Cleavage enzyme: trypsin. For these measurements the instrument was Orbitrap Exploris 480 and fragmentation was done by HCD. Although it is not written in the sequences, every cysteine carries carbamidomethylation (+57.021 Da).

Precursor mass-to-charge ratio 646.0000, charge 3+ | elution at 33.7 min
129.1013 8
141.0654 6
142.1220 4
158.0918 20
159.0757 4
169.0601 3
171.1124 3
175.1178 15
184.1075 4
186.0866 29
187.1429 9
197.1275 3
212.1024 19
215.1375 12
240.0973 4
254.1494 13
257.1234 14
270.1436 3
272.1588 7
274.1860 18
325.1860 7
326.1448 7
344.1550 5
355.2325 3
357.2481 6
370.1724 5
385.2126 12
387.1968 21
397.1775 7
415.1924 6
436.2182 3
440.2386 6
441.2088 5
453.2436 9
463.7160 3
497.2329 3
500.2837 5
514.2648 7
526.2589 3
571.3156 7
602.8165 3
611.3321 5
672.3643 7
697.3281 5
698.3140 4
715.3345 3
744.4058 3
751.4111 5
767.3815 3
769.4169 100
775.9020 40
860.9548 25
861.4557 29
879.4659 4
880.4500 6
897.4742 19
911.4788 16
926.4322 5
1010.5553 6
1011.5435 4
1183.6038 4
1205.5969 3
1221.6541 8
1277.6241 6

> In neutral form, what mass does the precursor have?
1934.978 Da, from (m/z − 1.00728) × 3.

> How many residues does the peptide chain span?
19 amino acid residues.

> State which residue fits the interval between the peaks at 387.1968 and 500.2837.
The gap is 113.0869, which matches leucine or isoleucine (L/I), residue mass 113.0841.

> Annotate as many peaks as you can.
175.1178 (y1 +R), 387.1968 (y3 +PD), 500.2837 (y4 +I), 571.3156 (y5 +A), 672.3643 (y6 +T), 769.4169 (y7 +P), 385.2126 (y7++), 897.4742 (y8 +Q), 1010.5553 (y9 +I), 1221.6541 (y11 +PN), 611.3321 (y11++), 911.4788 (y18++), 186.0866 (b2 +NA), 257.1234 (b3 +A), 344.1550 (b4 +S), 415.1924 (b5 +A), 514.2648 (b6 +V), 715.3345 (b8 +SN), 926.4322 (b10 +PN), 370.1724 (y3-NH3), 751.4111 (y7-H2O), 879.4659 (y8-H2O), 880.4500 (y8-NH3), 440.2386 (y8-H2O++), 602.8165 (y11-NH3++), 169.0601 (b2-NH3), 240.0973 (b3-NH3), 326.1448 (b4-H2O), 397.1775 (b5-H2O), 497.2329 (b6-NH3), 697.3281 (b8-H2O), 698.3140 (b8-NH3), 158.0918 (a2), 141.0654 (internal-AS-H2O), 159.0757 (internal-AS), 171.1124 (internal-AV), 184.1075 (internal-NP-CO), 212.1024 (internal-NP), 270.1436 (internal-PTA), 325.1860 (internal-PNI), 453.2436 (internal-PNIQ)

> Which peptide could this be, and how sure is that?
NAASAVSNPNIQPTAIPDR (near certain, 99%)

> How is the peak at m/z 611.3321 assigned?
At m/z 611.3321: y11++, corresponding to the last 11 residues (PNIQPTAIPDR), charge 2+.

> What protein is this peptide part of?
WD_REPEATS_REGION domain-containing protein (sec-31, G5EFY6), residues 477 to 495.

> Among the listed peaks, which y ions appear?
y1, y3, y4, y5, y6, y7, y8, y9, y11 and y18.

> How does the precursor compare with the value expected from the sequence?
The m/z should be 646.0009 in theory, so the error is -1.5 ppm.